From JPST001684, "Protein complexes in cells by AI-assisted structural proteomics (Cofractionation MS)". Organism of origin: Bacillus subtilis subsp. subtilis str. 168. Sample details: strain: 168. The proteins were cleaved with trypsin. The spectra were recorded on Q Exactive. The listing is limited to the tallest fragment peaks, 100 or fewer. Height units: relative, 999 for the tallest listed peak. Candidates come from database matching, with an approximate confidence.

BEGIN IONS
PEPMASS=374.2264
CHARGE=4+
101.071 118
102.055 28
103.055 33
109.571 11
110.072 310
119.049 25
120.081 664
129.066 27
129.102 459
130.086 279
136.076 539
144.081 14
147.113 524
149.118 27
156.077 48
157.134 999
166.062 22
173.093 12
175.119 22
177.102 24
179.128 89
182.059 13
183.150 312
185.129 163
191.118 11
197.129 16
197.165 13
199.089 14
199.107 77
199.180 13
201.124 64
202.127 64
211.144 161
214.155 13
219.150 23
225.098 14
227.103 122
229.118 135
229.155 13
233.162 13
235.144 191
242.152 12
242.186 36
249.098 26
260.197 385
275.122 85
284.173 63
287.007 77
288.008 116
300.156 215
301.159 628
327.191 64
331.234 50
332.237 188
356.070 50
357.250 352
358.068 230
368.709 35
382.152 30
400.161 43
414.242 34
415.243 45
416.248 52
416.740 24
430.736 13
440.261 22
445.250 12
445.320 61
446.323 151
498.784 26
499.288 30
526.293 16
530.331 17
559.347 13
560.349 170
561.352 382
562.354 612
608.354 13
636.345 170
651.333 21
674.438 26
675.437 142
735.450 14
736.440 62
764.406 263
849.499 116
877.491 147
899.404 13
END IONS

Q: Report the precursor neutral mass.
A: 1492.876 Da [(m/z − 1.00728) × 4].

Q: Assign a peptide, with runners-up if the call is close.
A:
- KLEQHQLFIPLK: 99%

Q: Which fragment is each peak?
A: 147.113 is y1 | 260.197 is y2 | 357.250 is y3 | 179.128 is y3(2+) | 242.186 is b2 | 499.288 is b4 | 636.345 is b5 | 764.406 is b6 | 877.491 is b7 | 129.102 is y1-18 | 130.086 is y1-17 | 430.736 is b7-17(2+) | 608.354 is a5 | 849.499 is a7 | 101.071 is Q immonium | 102.055 is E immonium | 110.072 is H immonium | 120.081 is F immonium